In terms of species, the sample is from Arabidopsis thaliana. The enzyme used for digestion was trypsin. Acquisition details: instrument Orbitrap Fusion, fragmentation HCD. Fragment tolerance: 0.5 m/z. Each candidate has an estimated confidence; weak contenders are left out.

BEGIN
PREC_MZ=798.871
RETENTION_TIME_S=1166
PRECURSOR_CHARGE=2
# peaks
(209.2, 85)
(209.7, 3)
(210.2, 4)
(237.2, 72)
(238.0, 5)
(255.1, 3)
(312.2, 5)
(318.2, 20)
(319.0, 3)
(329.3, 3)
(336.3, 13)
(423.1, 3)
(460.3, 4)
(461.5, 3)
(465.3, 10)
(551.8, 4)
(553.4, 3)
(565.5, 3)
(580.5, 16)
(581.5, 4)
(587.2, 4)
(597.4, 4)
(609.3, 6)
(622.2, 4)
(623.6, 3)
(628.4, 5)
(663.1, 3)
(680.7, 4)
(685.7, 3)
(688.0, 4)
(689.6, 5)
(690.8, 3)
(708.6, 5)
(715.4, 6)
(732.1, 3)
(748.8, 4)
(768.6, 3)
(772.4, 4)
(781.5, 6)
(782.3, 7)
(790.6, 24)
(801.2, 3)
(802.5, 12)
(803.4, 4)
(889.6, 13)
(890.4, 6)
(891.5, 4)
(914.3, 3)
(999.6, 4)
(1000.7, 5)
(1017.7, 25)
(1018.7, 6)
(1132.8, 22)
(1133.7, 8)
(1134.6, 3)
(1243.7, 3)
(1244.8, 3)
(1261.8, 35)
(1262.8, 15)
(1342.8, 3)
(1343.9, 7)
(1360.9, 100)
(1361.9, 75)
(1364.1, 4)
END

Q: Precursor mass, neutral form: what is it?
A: The calculation (m/z − 1.00728) × 2 returns 1595.727 Da.

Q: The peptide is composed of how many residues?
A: Length: 15 residues.

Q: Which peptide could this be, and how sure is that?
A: HVVEDQSSSGNQGPR - confident, 99%

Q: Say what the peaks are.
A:
| m/z | ion |
|---|---|
| 329.3 | y3 |
| 628.4 | y6 |
| 715.4 | y7 |
| 802.5 | y8 |
| 889.6 | y9 |
| 1017.7 | y10 |
| 1132.8 | y11 |
| 1261.8 | y12 |
| 1360.9 | y13 |
| 237.2 | b2 |
| 336.3 | b3 |
| 465.3 | b4 |
| 580.5 | b5 |
| 708.6 | b6 |
| 312.2 | y3-NH3 |
| 553.4 | y5-H2O |
| 999.6 | y10-H2O |
| 1000.7 | y10-NH3 |
| 1243.7 | y12-H2O |
| 1342.8 | y13-H2O |
| 318.2 | b3-H2O |
| 209.2 | a2 |
| 581.5 | b5 isotope |
| 803.4 | y8 isotope |
| 890.4 | y9 isotope |
| 1018.7 | y10 isotope |
| 1133.7 | y11 isotope |
| 1262.8 | y12 isotope |
| 1361.9 | y13 isotope |

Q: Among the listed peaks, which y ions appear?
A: y3, y6, y7, y8, y9, y10, y11, y12 and y13.

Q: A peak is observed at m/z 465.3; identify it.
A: m/z 465.3, ion b4, the first 4 residues (HVVE), charge 1+.